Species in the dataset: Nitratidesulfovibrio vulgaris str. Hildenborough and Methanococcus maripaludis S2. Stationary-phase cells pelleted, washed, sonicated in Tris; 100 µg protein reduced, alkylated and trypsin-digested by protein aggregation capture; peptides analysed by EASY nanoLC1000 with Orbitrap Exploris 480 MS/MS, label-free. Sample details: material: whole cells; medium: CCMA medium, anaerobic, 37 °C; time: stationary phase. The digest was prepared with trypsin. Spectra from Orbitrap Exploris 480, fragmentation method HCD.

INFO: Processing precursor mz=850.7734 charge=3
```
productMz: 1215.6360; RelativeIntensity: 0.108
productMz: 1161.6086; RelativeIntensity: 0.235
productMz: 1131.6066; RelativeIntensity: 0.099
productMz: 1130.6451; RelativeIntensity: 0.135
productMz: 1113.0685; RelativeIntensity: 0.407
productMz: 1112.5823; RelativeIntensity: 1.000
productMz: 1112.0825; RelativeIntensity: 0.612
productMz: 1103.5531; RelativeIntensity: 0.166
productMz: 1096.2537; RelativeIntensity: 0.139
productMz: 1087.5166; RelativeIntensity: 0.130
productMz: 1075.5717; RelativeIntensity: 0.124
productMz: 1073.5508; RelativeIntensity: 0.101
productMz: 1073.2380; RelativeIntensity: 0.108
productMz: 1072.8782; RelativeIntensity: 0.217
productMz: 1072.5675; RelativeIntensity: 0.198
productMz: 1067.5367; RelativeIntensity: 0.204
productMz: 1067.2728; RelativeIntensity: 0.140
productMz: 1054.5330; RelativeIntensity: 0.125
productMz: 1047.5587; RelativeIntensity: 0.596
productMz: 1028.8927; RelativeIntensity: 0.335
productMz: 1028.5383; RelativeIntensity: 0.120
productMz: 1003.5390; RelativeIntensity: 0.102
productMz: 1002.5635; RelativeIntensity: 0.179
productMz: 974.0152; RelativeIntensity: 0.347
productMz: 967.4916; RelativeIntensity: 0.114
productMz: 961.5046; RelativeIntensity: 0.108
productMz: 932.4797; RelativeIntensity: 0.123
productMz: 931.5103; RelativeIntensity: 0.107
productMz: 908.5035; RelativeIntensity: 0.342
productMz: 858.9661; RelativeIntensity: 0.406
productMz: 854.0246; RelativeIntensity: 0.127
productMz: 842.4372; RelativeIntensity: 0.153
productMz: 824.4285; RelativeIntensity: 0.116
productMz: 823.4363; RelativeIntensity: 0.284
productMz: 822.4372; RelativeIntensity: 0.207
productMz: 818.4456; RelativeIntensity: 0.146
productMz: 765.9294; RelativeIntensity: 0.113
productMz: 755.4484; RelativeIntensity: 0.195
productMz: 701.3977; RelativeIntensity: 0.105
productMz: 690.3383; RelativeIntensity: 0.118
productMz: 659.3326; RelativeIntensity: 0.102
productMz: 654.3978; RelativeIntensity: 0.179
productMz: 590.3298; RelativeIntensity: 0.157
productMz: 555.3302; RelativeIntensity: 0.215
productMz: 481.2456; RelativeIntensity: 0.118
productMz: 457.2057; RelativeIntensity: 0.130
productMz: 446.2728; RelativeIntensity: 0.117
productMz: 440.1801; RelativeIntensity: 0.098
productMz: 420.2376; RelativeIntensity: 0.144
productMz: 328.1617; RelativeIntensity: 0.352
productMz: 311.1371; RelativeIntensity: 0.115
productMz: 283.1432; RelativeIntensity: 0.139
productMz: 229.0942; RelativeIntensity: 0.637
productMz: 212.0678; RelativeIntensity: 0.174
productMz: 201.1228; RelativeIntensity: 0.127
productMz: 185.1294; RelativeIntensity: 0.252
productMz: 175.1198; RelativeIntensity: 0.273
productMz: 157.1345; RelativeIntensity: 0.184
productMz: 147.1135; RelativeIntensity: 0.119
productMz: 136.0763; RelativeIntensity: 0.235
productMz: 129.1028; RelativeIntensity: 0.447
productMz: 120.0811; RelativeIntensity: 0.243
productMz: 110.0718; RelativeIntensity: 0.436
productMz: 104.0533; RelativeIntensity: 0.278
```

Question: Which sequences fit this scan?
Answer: {"NNVEFMVADEASLKALKEDLASR": "firm"}

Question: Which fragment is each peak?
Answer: y1 at 175.1198 | y4 at 446.2728 | y6 at 690.3383 | y7 at 818.4456 | y8 at 931.5103 | y9 at 1002.5635 | y10 at 1130.6451 | y13++ at 701.3977 | y14++ at 765.9294 | y15++ at 823.4363 | y16++ at 858.9661 | y17++ at 908.5035 | y18++ at 974.0152 | y19++ at 1047.5587 | y20++ at 1112.0825 | y21++ at 1161.6086 | b2 at 229.0942 | b3 at 328.1617 | b4 at 457.2057 | y20-NH3++ at 1103.5531 | b2-NH3 at 212.0678 | b3-NH3 at 311.1371 | b4-NH3 at 440.1801 | int AL-CO at 157.1345 | int AL at 185.1294 | int SL at 201.1228 | imm M at 104.0533 | imm F at 120.0811 | y20++ M+1 at 1112.5823

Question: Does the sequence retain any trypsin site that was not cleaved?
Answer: Yes; the enzyme missed 2, after K14 and K17.

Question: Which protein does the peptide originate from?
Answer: Sulfite reductase, dissimilatory-type subunit beta (dsvB, P45575, Nitratidesulfovibrio vulgaris), residues 99 to 121.

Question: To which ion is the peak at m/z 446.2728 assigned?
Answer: m/z 446.2728, ion y4, the last 4 residues (LASR), charge 1+.